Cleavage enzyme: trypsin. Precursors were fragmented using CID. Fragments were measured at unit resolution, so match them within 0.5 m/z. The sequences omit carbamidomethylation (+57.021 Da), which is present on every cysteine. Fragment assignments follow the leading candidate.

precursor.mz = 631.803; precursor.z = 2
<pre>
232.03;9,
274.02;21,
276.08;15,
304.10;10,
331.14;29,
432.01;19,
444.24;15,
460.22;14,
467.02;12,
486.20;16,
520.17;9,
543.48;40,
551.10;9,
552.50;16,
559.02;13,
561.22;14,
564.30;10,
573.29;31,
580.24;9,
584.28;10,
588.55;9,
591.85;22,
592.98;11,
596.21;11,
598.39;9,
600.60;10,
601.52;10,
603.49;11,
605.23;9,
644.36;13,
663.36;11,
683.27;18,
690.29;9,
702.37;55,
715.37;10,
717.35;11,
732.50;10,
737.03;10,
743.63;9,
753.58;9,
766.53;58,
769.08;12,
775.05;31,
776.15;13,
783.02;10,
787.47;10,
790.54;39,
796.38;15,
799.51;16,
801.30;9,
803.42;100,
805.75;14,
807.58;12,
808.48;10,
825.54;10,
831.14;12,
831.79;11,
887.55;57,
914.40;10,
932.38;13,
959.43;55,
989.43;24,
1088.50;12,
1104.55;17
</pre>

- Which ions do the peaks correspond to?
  {"y3+": 331.14, "y4+": 444.24, "y5+": 573.29, "y6+": 702.37, "y7+": 803.42, "y9+": 1104.55, "b4+": 460.22, "b5+": 561.22, "b6+": 690.29, "b8+": 932.38, "b10+": 1088.50, "b7-H2O+": 801.30, "b8-H2O+": 914.40, "b3+ or y2+": 274.02, "b9+ or y8+": 989.43}

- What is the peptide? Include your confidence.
  SADWTEELGVR - 99%

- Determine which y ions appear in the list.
  y3, y4, y5, y6, y7 and y9.

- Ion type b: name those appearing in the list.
  b4, b5, b6, b8 and b10.